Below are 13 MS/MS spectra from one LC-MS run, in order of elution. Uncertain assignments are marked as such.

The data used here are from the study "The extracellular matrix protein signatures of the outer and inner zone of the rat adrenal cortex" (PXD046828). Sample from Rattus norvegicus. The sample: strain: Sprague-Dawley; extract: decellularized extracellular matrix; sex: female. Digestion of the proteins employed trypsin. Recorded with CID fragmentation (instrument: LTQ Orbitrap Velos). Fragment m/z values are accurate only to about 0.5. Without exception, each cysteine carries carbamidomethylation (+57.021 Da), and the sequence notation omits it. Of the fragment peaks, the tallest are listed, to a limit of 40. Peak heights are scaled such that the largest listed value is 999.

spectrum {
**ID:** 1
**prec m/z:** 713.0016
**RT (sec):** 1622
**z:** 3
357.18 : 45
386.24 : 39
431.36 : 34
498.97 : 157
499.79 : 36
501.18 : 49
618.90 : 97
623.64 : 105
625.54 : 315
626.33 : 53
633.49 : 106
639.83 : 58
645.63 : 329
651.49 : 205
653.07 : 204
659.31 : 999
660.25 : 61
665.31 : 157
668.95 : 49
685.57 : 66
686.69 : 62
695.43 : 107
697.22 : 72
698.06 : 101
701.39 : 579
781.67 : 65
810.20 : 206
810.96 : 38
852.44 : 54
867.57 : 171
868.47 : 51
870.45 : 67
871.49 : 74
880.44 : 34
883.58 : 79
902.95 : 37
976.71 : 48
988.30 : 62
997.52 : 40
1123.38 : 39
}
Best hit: GSP(ox)GADGPAGSP(ox)GTP(ox)GPQGIAGQR, probability 0.30; GSP(ox)GADGP(ox)AGSPGTP(ox)GPQGIAGQR, probability 0.10; anything else, probability 0.60
Peak identities for the leading candidate: 431.36: y4, 883.58: y9, 498.97: y10²⁺, 386.24: b5, 501.18: b6, 870.45: b11, 625.54: y13-H2O²⁺, 867.57: y19-H2O²⁺, 902.95: y20-H2O²⁺, 852.44: b11-H2O, 1123.38: b14-H2O, 618.90: b15-H2O²⁺, 880.44: b21-H2O²⁺, 810.20: y18-H2O²⁺ or y18-NH3²⁺

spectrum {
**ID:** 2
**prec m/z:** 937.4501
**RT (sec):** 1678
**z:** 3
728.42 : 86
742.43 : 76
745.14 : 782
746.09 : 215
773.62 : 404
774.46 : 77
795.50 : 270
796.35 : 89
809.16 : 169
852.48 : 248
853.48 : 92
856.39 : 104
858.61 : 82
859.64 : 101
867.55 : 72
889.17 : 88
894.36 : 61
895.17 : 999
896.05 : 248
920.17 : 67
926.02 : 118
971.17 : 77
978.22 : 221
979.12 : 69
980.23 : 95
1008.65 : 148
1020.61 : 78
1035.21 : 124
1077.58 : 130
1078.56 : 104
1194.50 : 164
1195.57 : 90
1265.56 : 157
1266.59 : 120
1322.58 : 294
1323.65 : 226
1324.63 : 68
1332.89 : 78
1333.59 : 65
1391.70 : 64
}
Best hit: GAP(ox)GEKGEGGPP(ox)GAAGPP(ox)GGSGPAGPP(ox)GPQGVK, probability 0.25; anything else, probability 0.75
Peak identities: 852.48: y9, 1020.61: y11, 1077.58: y12, 1391.70: y16, 745.14: y17²⁺, 773.62: y18²⁺, 809.16: y19²⁺, 978.22: y23²⁺, 1035.21: y25²⁺, 742.43: b8, 856.39: b10, 1194.50: b14, 1265.56: b15, 1322.58: b16, 867.55: b21²⁺, 980.23: b24²⁺, 1008.65: b25²⁺, 858.61: b21-H2O²⁺, 971.17: b24-H2O²⁺, 795.50: y8 or b19²⁺, 853.48: y9+i, 1078.56: y12+i, 1195.57: b14+i, 1266.59: b15+i, 1323.65: b16+i

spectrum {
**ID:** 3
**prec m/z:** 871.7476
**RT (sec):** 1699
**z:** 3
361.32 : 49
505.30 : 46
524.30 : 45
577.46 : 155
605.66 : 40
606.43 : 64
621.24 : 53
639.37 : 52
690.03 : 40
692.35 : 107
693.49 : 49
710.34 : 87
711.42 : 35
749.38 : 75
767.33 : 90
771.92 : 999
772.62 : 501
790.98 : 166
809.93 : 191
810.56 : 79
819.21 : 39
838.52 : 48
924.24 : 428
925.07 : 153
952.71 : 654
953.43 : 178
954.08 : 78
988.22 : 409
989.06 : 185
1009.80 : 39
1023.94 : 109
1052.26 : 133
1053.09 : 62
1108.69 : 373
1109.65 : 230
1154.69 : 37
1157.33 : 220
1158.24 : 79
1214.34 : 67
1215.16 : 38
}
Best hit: GEGGPP(ox)GAAGPP(ox)GGSGPAGPP(ox)GP(ox)QGVKGER, probability 0.15; GEGGPP(ox)GAAGPP(ox)GGSGPAGP(ox)P(ox)GPQGVKGER, probability 0.15; anything else, probability 0.70
Peak identities for the leading candidate: 361.32: y3, 577.46: y11²⁺, 690.03: y14²⁺, 819.21: y18²⁺, 924.24: y20²⁺, 952.71: y21²⁺, 988.22: y22²⁺, 1023.94: y23²⁺, 1052.26: y24²⁺, 1108.69: y25²⁺, 1157.33: y26²⁺, 771.92: y26³⁺, 1214.34: y28²⁺, 639.37: b8, 710.34: b9, 767.33: b10, 621.24: b8-H2O, 692.35: b9-H2O, 749.38: b10-H2O, 809.93: y28³⁺ or y18-H2O²⁺, 711.42: b9+i

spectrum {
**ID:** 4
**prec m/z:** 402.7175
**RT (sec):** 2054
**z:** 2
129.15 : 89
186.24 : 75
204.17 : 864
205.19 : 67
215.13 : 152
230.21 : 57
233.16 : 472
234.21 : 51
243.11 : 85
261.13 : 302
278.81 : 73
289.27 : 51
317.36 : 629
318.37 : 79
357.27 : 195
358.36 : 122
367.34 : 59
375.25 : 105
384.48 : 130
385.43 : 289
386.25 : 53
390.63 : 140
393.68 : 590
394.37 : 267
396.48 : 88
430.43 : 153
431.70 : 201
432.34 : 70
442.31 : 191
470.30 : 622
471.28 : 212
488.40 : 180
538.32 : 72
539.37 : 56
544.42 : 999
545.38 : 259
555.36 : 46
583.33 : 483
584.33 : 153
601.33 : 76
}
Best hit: CVN(deam)LIGK, probability 0.65; anything else, probability 0.35
Peak identities: 204.17: y2, 317.36: y3, 430.43: y4, 545.38: y5, 375.25: b3, 488.40: b4, 601.33: b5, 129.15: y1-H2O, 186.24: y2-H2O, 357.27: b3-H2O, 470.30: b4-H2O, 393.68: prec-H2O²⁺

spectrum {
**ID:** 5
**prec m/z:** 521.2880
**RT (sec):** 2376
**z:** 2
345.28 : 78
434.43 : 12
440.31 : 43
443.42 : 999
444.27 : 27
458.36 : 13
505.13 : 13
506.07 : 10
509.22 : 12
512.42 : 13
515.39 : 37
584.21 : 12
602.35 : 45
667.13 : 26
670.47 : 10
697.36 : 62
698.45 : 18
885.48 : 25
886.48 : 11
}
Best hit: GVP(ox)GLSGLP(ox)GR, probability 0.70; anything else, probability 0.30
Peak identities: 345.28: y3, 458.36: y4, 515.39: y5, 602.35: y6, 885.48: y9, 443.42: y9²⁺, 886.48: y9+i

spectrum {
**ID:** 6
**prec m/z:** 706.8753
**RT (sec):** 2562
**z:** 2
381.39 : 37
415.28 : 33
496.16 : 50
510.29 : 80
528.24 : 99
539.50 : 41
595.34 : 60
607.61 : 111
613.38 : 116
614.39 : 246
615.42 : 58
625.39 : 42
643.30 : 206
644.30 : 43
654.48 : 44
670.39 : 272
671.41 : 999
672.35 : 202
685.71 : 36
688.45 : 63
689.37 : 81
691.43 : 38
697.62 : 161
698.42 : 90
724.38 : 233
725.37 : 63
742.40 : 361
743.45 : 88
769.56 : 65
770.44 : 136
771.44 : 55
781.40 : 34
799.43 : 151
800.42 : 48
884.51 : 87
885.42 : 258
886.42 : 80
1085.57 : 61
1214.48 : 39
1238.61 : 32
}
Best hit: VVESLDVGPN(deam)QVR, probability 0.50; VVESLDVGPNQ(deam)VR, probability 0.45
Peak identities for the leading candidate: 614.39: y5, 671.41: y6, 770.44: y7, 885.42: y8, 1085.57: y10, 1214.48: y11, 415.28: b4, 528.24: b5, 643.30: b6, 742.40: b7, 799.43: b8, 1238.61: b12, 510.29: b5-H2O, 625.39: b6-H2O, 724.38: b7-H2O, 781.40: b8-H2O, 644.30: b6+i, 672.35: y6+i, 725.37: b7-H2O+i, 743.45: b7+i, 800.42: b8+i, 886.42: y8+i

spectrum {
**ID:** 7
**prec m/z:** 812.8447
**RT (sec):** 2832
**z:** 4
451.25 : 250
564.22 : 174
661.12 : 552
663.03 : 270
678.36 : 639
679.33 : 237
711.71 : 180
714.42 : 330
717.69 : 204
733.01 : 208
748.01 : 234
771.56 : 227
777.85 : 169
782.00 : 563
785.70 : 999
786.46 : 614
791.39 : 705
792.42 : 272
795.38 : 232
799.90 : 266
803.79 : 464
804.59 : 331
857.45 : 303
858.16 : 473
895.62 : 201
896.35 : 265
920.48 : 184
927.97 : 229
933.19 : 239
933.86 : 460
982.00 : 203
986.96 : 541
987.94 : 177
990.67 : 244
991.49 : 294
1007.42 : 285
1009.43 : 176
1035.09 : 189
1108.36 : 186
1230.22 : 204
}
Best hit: CPPGFTQHHTACIDN(deam)NECTSEINLCGSK, probability 0.35; CPPGFTQHHTACIDNN(deam)ECTSEINLCGSK, probability 0.30; CPPGFTQ(deam)HHTACIDNNECTSEINLCGSK, probability 0.10; CPPGFTQHHTACIDNNECTSEINLCGSK isolated at M+1, probability 0.05; anything else, probability 0.20
Peak identities for the leading candidate: 451.25: y4, 564.22: y5, 678.36: y6, 791.39: y7, 920.48: y8, 1007.42: y9, 1108.36: y10, 927.97: y16²⁺, 661.12: b17³⁺, 714.42: b18³⁺, 986.96: b25³⁺, 982.00: b17-H2O²⁺, 679.33: y6+i, 792.42: y7+i

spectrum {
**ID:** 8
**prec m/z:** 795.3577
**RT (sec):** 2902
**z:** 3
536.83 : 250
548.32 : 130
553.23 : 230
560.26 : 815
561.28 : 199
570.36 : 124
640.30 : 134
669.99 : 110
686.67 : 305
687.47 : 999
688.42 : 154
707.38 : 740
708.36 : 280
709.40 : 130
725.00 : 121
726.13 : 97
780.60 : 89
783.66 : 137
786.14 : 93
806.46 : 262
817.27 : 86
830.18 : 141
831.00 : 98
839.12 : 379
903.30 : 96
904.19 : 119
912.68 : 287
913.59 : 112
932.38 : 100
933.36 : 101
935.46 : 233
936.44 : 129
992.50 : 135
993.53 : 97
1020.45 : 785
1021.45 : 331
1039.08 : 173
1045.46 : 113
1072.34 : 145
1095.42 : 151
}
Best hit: IKGTQCEDIN(deam)ECEVFPGVCK, probability 0.55; IKGTQCEDINECEVFPGVCK isolated at M+1, probability 0.35; IKGTQ(deam)CEDINECEVFPGVCK, probability 0.05
Peak identities for the leading candidate: 560.26: y5, 707.38: y6, 806.46: y7, 935.46: y8, 1095.42: y9, 548.32: y9²⁺, 932.38: b8, 1045.46: b9, 839.12: b14²⁺, 561.28: y5+i, 708.36: y6+i, 936.44: y8+i

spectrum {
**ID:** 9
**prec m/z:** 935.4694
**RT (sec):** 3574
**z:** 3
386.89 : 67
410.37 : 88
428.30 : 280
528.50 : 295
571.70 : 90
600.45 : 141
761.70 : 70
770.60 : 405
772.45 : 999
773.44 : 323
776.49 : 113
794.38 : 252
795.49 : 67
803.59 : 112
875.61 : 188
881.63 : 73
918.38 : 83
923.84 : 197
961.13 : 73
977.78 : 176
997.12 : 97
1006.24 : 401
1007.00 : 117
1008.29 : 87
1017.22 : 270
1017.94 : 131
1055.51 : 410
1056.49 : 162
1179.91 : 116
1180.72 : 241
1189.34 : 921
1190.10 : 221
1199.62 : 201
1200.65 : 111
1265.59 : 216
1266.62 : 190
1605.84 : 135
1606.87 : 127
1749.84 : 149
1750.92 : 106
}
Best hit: GSP(ox)GLP(ox)GPVGPP(ox)GFP(ox)GAVGSP(ox)GLP(ox)GLQGER, probability 0.35; anything else, probability 0.65
Peak identities: 772.45: y7, 386.89: y7²⁺, 1055.51: y10, 528.50: y10²⁺, 571.70: y11²⁺, 1199.62: y12, 600.45: y12²⁺, 770.60: y16²⁺, 977.78: y20²⁺, 1006.24: y21²⁺, 1189.34: y25²⁺, 428.30: b5, 794.38: b9, 1265.59: b14, 1605.84: b18, 803.59: b18²⁺, 1749.84: b20, 875.61: b20²⁺, 1017.22: b23²⁺, 997.12: y21-H2O²⁺, 776.49: b9-H2O, 1008.29: b23-H2O²⁺, 773.44: y7+i, 795.49: b9+i, 1056.49: y10+i, 1200.65: y12+i, 1266.62: b14+i, 1606.87: b18+i, 1750.92: b20+i

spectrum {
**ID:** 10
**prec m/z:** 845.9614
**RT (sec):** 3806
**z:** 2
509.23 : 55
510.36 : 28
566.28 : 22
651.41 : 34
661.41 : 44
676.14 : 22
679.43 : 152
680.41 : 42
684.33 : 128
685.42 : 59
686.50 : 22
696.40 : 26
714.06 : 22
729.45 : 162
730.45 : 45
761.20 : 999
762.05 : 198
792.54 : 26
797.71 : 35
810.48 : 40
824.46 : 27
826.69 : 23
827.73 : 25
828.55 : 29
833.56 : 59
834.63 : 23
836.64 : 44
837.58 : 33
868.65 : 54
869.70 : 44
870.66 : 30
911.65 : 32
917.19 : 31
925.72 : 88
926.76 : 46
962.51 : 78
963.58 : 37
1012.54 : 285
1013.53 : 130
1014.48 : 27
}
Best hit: GLP(ox)GPAGLP(ox)GIP(ox)GIDGVR, probability 0.35; anything else, probability 0.65
Peak identities: 729.45: y7, 1012.54: y10, 761.20: y16²⁺, 509.23: b6, 566.28: b7, 679.43: b8, 792.54: b9, 962.51: b11, 824.46: y8-H2O, 661.41: b8-H2O, 651.41: a8, 680.41: b8+i, 730.45: y7+i, 963.58: b11+i, 1013.53: y10+i

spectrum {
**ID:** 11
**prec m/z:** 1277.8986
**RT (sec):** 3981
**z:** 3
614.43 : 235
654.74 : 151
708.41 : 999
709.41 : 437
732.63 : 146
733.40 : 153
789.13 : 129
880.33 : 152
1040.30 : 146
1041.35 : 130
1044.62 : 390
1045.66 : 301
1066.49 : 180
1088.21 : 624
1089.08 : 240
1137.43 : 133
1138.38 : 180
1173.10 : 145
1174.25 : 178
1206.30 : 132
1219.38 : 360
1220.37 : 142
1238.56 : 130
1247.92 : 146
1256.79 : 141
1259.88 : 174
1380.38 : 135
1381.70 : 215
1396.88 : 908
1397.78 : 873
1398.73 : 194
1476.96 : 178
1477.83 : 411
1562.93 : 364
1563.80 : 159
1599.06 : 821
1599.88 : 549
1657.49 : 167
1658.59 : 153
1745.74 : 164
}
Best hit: EGECCPFCPEEYVSPDAEVIGVEGP(ox)KGDPGPQGPR, probability 0.25; EGECCPFCPEEYVSPDAEVIGVEGPKGDP(ox)GPQGPR, probability 0.10; anything else, probability 0.65
Peak identities for the leading candidate: 708.41: y7, 654.74: y13²⁺, 732.63: y15²⁺, 789.13: y16²⁺, 1044.62: y21²⁺, 1088.21: y22²⁺, 1219.38: y24²⁺, 1396.88: y27²⁺, 1599.06: y30²⁺, 1066.49: y30³⁺, 1173.10: y32³⁺, 733.40: b6, 1040.30: b8, 1137.43: b9, 1657.49: b13, 1562.93: b28²⁺, 880.33: b7 or y9, 1476.96: y28²⁺ or b26²⁺, 709.41: y7+i, 1658.59: b13+i

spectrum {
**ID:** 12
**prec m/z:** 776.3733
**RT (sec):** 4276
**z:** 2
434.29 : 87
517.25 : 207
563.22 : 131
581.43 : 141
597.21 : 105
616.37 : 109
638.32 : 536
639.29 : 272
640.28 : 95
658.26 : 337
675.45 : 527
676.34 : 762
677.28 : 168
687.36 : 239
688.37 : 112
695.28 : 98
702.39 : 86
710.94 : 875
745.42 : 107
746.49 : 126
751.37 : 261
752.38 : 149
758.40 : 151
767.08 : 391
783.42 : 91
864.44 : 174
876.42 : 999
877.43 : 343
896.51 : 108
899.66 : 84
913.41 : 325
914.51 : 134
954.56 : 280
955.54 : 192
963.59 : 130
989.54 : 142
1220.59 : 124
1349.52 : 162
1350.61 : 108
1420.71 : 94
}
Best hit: ACN(deam)LEVILGFDGSR, probability 0.85; anything else, probability 0.15
Mass error: -5.1 ppm
Bonds covered: 6 of 13
Residues the ladder does not order: A1-E5, D11-R14
Peak identities: 434.29: y4, 581.43: y5, 638.32: y6, 751.37: y7, 864.44: y8, 963.59: y9, 688.37: b6, 914.51: b8, 563.22: y5-H2O, 783.42: b7-H2O, 896.51: b8-H2O, 954.56: b9-NH3, 767.08: prec-H2O²⁺, 639.29: y6+i, 752.38: y7+i, 955.54: b9-NH3+i

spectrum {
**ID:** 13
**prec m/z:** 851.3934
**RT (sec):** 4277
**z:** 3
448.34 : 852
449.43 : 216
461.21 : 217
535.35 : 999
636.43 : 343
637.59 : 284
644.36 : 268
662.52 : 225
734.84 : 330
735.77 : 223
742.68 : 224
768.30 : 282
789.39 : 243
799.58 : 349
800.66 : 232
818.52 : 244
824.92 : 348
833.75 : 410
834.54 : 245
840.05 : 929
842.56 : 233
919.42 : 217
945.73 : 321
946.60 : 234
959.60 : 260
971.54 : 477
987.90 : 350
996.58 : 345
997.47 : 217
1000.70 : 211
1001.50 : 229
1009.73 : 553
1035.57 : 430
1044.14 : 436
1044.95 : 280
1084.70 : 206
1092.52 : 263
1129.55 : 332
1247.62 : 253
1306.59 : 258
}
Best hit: VCETATSSCPLVYLDGYTSPGFK, probability 0.90
Mass error: -1.1 ppm
Bonds covered: 9 of 22
Residues the ladder does not order: V1-A5, S7-V12, D15-G16, P20-K23
Peak identities: 448.34: y4, 535.35: y5, 636.43: y6, 799.58: y7, 971.54: y9, 1084.70: y10, 1247.62: y11, 945.73: y17²⁺, 996.58: y18²⁺, 734.84: b13²⁺, 1009.73: b18²⁺, 840.05: b15-H2O²⁺, 1000.70: b18-H2O²⁺, 1044.14: b19-H2O²⁺, 1092.52: b20-H2O²⁺, 644.36: b6-H2O or b12-H2O²⁺, 449.43: y4+i, 800.66: y7+i